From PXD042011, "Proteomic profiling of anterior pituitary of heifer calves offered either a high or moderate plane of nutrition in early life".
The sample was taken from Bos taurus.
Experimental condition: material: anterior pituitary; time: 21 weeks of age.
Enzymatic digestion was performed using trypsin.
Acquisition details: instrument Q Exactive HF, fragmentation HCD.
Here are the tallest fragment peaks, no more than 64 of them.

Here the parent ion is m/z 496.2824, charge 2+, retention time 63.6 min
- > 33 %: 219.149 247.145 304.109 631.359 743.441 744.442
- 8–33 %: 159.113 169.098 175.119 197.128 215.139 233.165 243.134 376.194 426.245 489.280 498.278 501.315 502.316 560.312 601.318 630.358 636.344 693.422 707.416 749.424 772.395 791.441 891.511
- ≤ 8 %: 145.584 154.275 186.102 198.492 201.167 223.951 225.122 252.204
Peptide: ELLFLSNR, secure, 98%
PTMs: none
Calculated mass: 990.5498 Da
Precursor mass error: +0.4 ppm
Explained intensity: 20%
Bonds covered: 5 of 7
Fragment annotation: 636.344 -> y_5 | 215.139 -> a_2 | 175.119 -> y_1 | 489.280 -> y_4 | 243.134 -> b_2 | 749.424 -> y_6 | 376.194 -> y_3 | 225.122 -> b_2-H2O